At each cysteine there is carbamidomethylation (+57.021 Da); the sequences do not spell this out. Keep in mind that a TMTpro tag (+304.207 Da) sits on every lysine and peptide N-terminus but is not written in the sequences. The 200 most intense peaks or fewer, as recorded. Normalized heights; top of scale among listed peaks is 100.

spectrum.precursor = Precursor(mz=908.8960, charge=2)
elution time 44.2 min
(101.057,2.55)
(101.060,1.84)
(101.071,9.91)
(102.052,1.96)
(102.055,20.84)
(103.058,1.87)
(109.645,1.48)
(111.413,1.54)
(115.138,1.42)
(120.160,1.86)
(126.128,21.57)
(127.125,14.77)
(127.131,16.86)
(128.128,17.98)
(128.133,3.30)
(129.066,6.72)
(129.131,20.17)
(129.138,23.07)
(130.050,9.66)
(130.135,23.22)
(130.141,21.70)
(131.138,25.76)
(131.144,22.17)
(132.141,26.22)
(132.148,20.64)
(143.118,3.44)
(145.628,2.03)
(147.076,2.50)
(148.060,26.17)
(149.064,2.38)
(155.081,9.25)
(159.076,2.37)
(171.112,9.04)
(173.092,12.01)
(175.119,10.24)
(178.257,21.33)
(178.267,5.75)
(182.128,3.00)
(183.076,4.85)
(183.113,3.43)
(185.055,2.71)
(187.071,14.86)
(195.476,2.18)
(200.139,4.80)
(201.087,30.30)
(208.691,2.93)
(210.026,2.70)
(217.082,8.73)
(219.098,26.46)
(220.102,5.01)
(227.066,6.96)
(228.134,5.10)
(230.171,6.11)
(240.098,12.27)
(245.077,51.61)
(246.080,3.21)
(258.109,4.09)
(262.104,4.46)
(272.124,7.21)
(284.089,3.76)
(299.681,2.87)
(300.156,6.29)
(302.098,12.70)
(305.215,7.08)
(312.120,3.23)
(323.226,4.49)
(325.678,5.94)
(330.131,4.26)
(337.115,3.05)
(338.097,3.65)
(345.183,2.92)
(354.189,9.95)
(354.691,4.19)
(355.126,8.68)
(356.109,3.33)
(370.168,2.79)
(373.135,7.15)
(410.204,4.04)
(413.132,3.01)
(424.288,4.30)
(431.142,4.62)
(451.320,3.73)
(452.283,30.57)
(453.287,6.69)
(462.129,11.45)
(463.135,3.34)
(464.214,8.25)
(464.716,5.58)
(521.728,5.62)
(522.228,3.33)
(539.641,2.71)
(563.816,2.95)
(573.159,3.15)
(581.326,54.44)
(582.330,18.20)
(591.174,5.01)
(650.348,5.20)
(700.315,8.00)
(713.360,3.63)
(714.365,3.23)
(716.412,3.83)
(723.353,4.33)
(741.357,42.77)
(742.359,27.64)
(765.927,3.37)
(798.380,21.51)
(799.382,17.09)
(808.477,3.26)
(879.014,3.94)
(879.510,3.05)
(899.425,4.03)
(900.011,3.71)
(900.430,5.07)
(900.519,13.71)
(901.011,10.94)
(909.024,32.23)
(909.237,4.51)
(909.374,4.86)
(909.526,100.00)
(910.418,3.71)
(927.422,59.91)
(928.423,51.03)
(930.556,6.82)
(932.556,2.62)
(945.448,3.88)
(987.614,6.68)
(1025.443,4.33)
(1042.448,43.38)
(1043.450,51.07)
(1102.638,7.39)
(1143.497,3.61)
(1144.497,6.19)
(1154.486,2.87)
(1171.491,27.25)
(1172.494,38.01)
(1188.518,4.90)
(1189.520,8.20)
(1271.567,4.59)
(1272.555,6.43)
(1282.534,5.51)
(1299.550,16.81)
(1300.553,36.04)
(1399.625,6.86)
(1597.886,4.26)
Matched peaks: y1+ +E 148.060; y2+ +A 219.098; b1+ +F 452.283; b2+ +E 581.326; b3+ +C 741.357; b4+ +G 798.380; b5+ +E 927.422; b6+ +D 1042.448; b7+ +E 1171.491; b8+ +Q 1299.550; y1-H2O+ 130.050; y2-H2O+ 201.087; y3-H2O+ 330.131; b3-H2O+ 723.353; b8-NH3+ 1282.534; a1+ 424.288; a3+ 713.360; a5+ 899.425; a7+ 1143.497; int AEA 272.124; int GED-H2O 284.089; int VAE 300.156; int GED 302.098; int DEQ-H2O 355.126; int DEQ 373.135; int GEDE 431.142; int CGED 462.129; imm. Q 101.071; imm. E 102.055; whole tag 305.215; reporter ion 126.128; reporter ion 127.125; reporter ion 127.131; reporter ion 128.128; reporter ion 128.133; reporter ion 129.131; reporter ion 129.138; reporter ion 130.135; reporter ion 130.141; reporter ion 131.138; reporter ion 131.144; reporter ion 132.141; reporter ion 132.148; imm. E M+1 103.058; y1+ M+1 149.064; y2+ M+1 220.102; b1+ M+1 453.287; int CGED M+1 463.135; b2+ M+1 582.330; a3+ M+1 714.365; b3+ M+1 742.359; b4+ M+1 799.382; b5+ M+1 928.423; b6+ M+1 1043.450; b7+ M+1 1172.494
Interpretation: FECGEDEQVAEAE
ID confidence: 0.99
Modifications: only the fixed ones
Precursor error: -1.1 ppm
Matched intensity: 60%
Bond coverage: 10 of 12
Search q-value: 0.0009
Source protein: Elongation factor Ts, mitochondrial (Tsfm, Q9CZR8)
Location: 312-324
Measured neutral mass: 1815.777 Da
Residues the ladder does not order: V9-E11

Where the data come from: The sample analysed here came from Mus musculus. Recorded for this sample: material: heart. Digest: trypsin. The instrument in this experiment was Orbitrap Fusion Lumos; ions were fragmented by HCD.